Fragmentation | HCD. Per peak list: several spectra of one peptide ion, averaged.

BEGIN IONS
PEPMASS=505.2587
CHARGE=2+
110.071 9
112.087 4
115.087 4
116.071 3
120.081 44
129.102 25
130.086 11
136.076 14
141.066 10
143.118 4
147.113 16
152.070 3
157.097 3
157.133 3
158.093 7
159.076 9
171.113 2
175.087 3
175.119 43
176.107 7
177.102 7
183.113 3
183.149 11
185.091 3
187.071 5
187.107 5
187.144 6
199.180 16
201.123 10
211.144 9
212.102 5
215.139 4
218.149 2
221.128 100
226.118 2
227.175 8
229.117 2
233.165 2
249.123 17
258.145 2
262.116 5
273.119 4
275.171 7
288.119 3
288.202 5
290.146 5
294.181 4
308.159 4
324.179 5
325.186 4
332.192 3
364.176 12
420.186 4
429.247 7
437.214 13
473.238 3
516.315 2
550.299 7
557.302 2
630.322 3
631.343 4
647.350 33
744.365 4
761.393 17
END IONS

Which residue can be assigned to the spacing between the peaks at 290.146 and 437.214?
Delta = 147.068; match: phenylalanine (F) (residue mass 147.068).

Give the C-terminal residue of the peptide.
R = arginine.

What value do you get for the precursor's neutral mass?
1008.503 Da, calculated as (m/z − 1.00728) × 2.

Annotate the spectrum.
imm. R-NH3 (112.09), imm. F (120.08), y1-NH3+ (158.09), y1+ (175.12), int. PL-CO (183.15), int. PL (211.14), int. NP (212.10), a2+ (221.13), b2+ (249.12), int. FN (262.12), y2-NH3+ (273.12), y2+ (290.15), y5++ (324.18), int. NPL (325.19), y3-NH3+ (420.19), y3+ (437.21), int. PLFD (473.24), y4+ (550.30), y5-NH3+ (630.32), y5+ (647.35), y6-NH3+ (744.37), y6+ (761.39)

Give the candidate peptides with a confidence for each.
TFNPLFDR (99%)